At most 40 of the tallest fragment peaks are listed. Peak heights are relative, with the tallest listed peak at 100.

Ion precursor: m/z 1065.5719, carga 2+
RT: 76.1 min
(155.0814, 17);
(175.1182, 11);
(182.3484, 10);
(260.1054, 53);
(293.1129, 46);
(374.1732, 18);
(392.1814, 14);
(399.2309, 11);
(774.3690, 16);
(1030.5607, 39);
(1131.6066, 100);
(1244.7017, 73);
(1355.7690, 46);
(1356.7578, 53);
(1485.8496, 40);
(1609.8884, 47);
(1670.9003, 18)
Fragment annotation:
175.1182  y1
1030.5607  y12
1131.6066  y13
1244.7017  y14
1670.9003  y19
260.1054  b2
Rank 1: MQISGQGALITGGASGLGLATAR
Conf.: probable
Formula: C89H156N28O30S
Share of listed intensity explained: 48%
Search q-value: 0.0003
Precursor neutral mass: 2129.129 Da

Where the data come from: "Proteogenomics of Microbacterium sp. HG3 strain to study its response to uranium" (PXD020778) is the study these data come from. Species: Microbacterium sp. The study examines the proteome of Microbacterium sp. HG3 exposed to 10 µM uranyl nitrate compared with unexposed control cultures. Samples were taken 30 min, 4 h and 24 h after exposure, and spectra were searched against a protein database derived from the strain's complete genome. Sample conditions: strain: HG3. The peptides result from digestion with trypsin. Measured on Q Exactive HF.